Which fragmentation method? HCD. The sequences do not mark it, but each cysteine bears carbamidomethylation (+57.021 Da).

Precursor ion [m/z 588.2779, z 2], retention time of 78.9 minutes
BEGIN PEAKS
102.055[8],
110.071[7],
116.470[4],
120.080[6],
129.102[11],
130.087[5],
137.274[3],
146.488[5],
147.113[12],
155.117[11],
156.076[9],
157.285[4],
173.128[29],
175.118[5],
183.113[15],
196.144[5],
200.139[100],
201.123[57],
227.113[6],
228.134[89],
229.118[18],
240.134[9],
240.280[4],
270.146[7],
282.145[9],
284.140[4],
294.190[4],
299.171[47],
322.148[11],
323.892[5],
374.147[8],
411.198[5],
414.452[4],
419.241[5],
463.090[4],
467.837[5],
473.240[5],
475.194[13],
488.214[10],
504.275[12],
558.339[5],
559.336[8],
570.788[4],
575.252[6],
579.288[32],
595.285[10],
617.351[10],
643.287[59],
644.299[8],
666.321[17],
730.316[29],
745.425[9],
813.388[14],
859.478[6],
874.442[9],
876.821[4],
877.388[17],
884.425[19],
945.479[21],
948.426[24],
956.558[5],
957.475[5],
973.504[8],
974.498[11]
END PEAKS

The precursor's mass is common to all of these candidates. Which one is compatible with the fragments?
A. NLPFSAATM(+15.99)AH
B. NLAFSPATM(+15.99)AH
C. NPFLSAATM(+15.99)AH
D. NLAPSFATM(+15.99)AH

Pick B, NLAFSPATM(+15.99)AH. For the b and y ions, the match counts are 6 for A, 11 for B, 4 for C and 8 for D.

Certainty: 0.99
Ion assignments:
- y1+, 156.076
- y2+, 227.113
- y3+, 374.147
- y4+, 475.194
- y6+, 643.287
- y6++, 322.148
- y7+, 730.316
- y8+, 877.388
- y9+, 948.426
- b2+, 228.134
- b3+, 299.171
- y4-CH4SO+, 411.198
- y6-CH4SO+, 579.288
- y7-CH4SO+, 666.321
- y8-CH4SO+, 813.388
- y9-CH4SO+, 884.425
- b3-NH3+, 282.145
- a2+, 200.139
- int(PAT), 270.146
- int(PATM(+15.99)A), 488.214
- immonium H, 110.071
- immonium F, 120.080